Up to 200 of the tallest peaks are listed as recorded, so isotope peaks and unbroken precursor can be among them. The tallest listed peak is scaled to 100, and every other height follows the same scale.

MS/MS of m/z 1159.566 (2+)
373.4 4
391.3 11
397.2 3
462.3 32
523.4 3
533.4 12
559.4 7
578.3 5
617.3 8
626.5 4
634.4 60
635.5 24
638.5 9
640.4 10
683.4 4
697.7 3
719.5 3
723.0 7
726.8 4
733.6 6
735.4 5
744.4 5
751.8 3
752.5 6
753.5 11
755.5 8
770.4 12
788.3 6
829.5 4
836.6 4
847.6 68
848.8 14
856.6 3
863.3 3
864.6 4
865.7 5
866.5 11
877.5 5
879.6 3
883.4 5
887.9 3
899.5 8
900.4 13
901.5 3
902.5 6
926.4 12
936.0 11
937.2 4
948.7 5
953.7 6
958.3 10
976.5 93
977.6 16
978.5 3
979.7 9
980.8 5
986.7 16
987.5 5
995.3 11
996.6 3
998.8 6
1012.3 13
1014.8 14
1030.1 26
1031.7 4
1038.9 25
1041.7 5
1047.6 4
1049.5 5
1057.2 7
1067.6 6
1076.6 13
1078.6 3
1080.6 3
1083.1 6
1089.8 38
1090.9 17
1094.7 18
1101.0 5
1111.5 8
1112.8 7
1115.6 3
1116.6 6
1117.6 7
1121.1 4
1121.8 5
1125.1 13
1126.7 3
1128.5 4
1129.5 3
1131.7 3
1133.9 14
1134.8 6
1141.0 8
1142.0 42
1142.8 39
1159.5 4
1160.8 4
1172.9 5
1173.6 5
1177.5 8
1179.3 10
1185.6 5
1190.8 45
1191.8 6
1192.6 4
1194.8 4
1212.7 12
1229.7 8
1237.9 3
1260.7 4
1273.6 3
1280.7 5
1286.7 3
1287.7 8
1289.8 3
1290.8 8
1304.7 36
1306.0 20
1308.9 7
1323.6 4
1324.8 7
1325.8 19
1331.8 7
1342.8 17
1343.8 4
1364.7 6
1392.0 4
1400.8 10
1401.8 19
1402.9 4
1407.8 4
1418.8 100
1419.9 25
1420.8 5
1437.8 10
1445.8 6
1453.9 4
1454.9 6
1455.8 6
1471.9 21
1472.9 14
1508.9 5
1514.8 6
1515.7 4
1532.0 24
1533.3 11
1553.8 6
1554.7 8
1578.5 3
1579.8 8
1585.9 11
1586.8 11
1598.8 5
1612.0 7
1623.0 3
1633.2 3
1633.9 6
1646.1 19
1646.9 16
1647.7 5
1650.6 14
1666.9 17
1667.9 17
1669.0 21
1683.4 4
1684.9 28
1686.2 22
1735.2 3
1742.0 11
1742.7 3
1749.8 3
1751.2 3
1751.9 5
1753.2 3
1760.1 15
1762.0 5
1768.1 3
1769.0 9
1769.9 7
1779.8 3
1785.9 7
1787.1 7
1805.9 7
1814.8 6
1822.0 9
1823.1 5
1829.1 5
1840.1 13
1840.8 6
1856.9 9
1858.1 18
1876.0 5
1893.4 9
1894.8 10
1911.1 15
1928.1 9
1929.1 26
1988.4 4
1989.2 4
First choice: LESTQNNLNNTLENVTAAESR
Confidence: 70%
Also possible: LESTQNNLNNTIENVTAAESR, probability 30%
Interpreted peaks (top candidate): y3 391.3 | y4 462.3 | y5 533.4 | y6 634.4 | y7 733.6 | y8 847.6 | y9 976.5 | y10 1089.8 | y11 1190.8 | y12 1304.7 | y13 1418.8 | y14 1532.0 | y15 1646.1 | y16 1760.1 | y18 1989.2 | y18++ 995.3 | y19++ 1038.9 | b5 559.4 | b8 900.4 | b9 1014.8 | b10 1128.5 | b11 1229.7 | b12 1342.8 | b13 1471.9 | b14 1585.9 | b15 1684.9 | b16 1785.9 | b17 1856.9 | b18 1928.1 | y3-H2O 373.4 | y6-NH3 617.3 | y8-H2O 829.5 | y12-H2O 1286.7 | y12-NH3 1287.7 | y13-H2O 1400.8 | y13-NH3 1401.8 | y16-H2O 1742.0 | b7-NH3 770.4 | b9-H2O 996.6 | b10-NH3 1111.5 | b11-NH3 1212.7 | b12-H2O 1324.8 | b12-NH3 1325.8 | b13-H2O 1453.9 | b13-NH3 1454.9 | b15-H2O 1666.9 | b16-NH3 1769.0 | b17-NH3 1840.1 | b18-NH3 1911.1 | y6 M+1 635.5 | b8 M+1 901.5 | y9 M+1 977.6 | y10 M+1 1090.9 | b10 M+1 1129.5 | y11 M+1 1191.8 | b12 M+1 1343.8 | y13-NH3 M+1 1402.9 | y13 M+1 1419.9 | b13-NH3 M+1 1455.8 | b13 M+1 1472.9 | b14 M+1 1586.8 | y15 M+1 1646.9 | b16-NH3 M+1 1769.9 | b16 M+1 1787.1

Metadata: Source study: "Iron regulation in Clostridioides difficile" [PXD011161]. The sample derives from Clostridioides difficile 050-P50-2011. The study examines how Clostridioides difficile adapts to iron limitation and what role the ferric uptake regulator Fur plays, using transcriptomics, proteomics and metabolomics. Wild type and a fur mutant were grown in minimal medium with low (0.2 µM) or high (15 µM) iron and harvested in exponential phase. Conditions of this sample: material: cells (cytoplasmic proteome); genotype: wild type; treatment: high iron; dose: 15 µM iron; time: exponential growth phase; medium: Clostridium difficile minimal medium (CDMM). The enzyme used for digestion was trypsin. Fragment spectra were generated by CID and measured on LTQ Orbitrap Elite. Fragment m/z values are accurate only to about 0.5.